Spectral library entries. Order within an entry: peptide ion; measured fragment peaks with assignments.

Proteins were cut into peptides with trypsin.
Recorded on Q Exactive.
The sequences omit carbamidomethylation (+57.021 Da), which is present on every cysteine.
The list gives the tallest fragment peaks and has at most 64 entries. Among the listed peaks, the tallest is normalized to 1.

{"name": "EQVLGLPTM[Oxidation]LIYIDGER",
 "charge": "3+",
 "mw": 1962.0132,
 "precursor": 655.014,
 "mz_array": [102.055, 108.495, 109.830, 110.072, 112.001, 112.009, 116.071, 120.081, 129.066, 129.102, 136.076, 143.119, 147.076, 158.093, 159.289, 171.113, 175.119, 181.098, 199.107, 199.180, 211.144, 212.104, 213.160, 218.060, 228.134, 233.132, 240.098, 241.080, 249.159, 258.109, 261.126, 270.181, 276.940, 282.149, 311.172, 326.143, 328.132, 339.167, 339.396, 346.143, 348.142, 357.177, 361.183, 372.162, 407.623, 448.011, 452.247, 459.230, 476.211, 484.121, 509.276, 516.246, 544.317, 550.388, 589.293, 640.365, 752.359, 865.445, 978.518, 985.521, 1061.555, 1910.838, 1956.871],
 "intensity_array": [0.084, 0.025, 0.022, 0.021, 0.030, 0.033, 0.023, 0.046, 0.178, 0.021, 0.203, 0.022, 0.056, 0.025, 0.026, 0.126, 0.257, 0.089, 0.043, 0.021, 0.020, 0.028, 0.027, 0.025, 0.029, 0.035, 0.287, 0.026, 0.077, 0.247, 0.030, 0.063, 0.022, 0.028, 0.101, 0.031, 0.122, 0.323, 0.021, 0.150, 0.025, 0.071, 0.671, 0.022, 0.023, 0.026, 0.058, 0.089, 0.172, 0.020, 0.042, 0.023, 0.029, 0.024, 0.153, 0.087, 1.000, 0.317, 0.220, 0.047, 0.046, 0.031, 0.040],
 "label": ["a1", "", "", "", "", "", "", "", "", "", "imm. Y", "internal LG-CO", "", "y1-NH3", "", "internal LG", "y1", "y3++", "internal PT", "", "internal LP", "", "internal VL", "", "internal QV", "internal M[Oxidation]L-CO", "b2-H2O", "b2-NH3", "", "b2", "internal M[Oxidation]L", "internal VLG", "", "", "", "", "internal PTM[Oxidation]-H2O", "b3-H2O", "", "internal PTM[Oxidation]", "", "b3", "y3", "", "", "", "b4-H2O", "internal LPTM[Oxidation]", "y4", "", "b5-H2O", "", "", "", "y5", "b6", "y6", "y7", "y8", "", "", "", ""]}
Assignment confidence: almost certain, 99%

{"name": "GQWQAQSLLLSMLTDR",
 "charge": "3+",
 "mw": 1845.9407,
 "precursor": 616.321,
 "mz_array": [101.071, 104.053, 110.673, 120.081, 129.065, 132.080, 136.075, 158.092, 169.060, 170.059, 173.128, 175.118, 185.162, 186.086, 191.084, 201.123, 219.080, 314.208, 315.146, 317.175, 367.529, 374.165, 391.195, 442.727, 504.275, 537.865, 635.314, 722.350, 787.192, 835.437, 836.426, 948.512, 1331.729, 1710.247],
 "intensity_array": [0.083, 0.089, 0.072, 0.085, 0.137, 0.076, 0.083, 0.090, 0.271, 0.047, 0.072, 0.631, 0.073, 0.183, 0.121, 0.082, 0.099, 0.109, 0.221, 0.526, 0.076, 0.086, 0.146, 0.236, 0.395, 0.091, 0.114, 1.000, 0.086, 0.629, 0.143, 0.253, 0.121, 0.115],
 "label": ["imm. Q", "imm. M", "", "", "", "", "", "a2", "b2-NH3", "", "internal SL-CO", "y1", "", "b2", "internal SM-CO", "internal SL", "internal SM", "internal SLL", "internal QW", "", "", "y3-NH3", "y3", "", "y4", "", "y5", "y6", "", "y7", "", "y8", "", ""]}
Assignment confidence: almost certain, 99%